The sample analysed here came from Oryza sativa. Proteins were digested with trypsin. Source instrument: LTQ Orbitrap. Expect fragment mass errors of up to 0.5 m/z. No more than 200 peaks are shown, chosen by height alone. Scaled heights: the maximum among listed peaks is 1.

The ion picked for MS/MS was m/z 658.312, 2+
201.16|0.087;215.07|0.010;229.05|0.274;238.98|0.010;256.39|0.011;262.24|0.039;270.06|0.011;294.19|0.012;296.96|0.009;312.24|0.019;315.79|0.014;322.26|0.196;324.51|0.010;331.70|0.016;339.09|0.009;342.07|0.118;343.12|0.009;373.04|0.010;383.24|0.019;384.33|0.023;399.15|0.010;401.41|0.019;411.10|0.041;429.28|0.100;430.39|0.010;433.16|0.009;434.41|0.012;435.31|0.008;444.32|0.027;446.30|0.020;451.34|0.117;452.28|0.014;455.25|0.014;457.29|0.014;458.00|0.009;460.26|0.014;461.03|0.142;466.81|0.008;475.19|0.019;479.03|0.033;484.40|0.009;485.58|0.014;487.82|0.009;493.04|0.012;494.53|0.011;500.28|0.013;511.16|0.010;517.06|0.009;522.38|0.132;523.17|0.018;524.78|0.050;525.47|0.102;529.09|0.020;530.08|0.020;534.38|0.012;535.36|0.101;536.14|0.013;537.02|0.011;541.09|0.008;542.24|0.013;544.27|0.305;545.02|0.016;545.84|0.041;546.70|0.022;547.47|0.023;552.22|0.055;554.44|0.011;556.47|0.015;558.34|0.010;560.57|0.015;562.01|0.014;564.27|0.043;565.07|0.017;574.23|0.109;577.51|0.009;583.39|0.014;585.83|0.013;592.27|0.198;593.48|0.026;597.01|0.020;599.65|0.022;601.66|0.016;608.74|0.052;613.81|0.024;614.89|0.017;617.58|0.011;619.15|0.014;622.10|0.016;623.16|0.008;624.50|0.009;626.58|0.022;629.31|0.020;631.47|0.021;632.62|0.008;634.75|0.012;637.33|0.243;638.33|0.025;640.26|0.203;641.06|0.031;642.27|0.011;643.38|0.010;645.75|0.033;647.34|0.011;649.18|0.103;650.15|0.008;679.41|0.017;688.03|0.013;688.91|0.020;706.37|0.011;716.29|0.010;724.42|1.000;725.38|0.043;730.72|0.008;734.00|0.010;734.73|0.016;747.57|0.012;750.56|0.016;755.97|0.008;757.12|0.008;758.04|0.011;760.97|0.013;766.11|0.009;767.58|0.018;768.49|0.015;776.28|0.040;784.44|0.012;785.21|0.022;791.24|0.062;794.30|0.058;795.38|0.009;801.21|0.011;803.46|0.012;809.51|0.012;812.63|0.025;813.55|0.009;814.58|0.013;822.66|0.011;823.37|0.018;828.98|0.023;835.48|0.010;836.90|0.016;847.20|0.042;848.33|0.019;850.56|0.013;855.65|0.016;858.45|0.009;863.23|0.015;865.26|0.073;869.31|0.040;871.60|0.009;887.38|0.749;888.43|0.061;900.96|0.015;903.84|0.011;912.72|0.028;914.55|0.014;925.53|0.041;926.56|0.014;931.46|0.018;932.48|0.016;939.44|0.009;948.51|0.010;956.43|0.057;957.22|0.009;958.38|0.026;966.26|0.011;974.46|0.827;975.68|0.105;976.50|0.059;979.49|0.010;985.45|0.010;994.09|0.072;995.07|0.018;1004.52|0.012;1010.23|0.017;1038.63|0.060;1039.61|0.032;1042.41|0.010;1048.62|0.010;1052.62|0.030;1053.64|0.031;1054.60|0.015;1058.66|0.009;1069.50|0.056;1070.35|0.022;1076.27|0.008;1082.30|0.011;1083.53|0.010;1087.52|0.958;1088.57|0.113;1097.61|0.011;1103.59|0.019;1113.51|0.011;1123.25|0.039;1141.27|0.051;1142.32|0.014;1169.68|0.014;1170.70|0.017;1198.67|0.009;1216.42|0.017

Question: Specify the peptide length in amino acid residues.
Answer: It has 11 residues.

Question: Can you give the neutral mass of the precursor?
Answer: 1314.609 Da = 2 × (m/z − 1.00728).

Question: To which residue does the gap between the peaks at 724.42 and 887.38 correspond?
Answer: The separation is 162.96, consistent with tyrosine (Y) at residue mass 163.06.

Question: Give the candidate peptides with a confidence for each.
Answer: VELSYSDAEFR 99%

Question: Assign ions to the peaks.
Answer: y6 = 724.42, y9 = 1087.52, y8 = 974.46, y7 = 887.38, y9 2+ = 544.27, b2 = 229.05, y5 = 637.33, b5 = 592.27, y2 = 322.26, y4 = 522.38, b3 = 342.07, y3 = 451.34, y9 isotope = 1088.57, b5-H2O = 574.23, precursor-H2O 2+ = 649.18, y9-H2O 2+ = 535.36, b4 = 429.28, a2 = 201.16, y7 isotope = 888.43, b7 = 794.30, y8-H2O = 956.43, y9-H2O = 1069.50, y6 isotope = 725.38, b4-H2O = 411.10, b7-H2O = 776.28, y7-H2O = 869.31, y7 2+ = 444.32, y5 isotope = 638.33, y9-H2O isotope = 1070.35, y3 isotope = 452.28, b4 isotope = 430.39, b7 isotope = 795.38

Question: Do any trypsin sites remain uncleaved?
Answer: Zero.

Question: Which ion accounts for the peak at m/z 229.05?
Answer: m/z 229.05, ion b2, the first 2 residues (VE), charge 1+.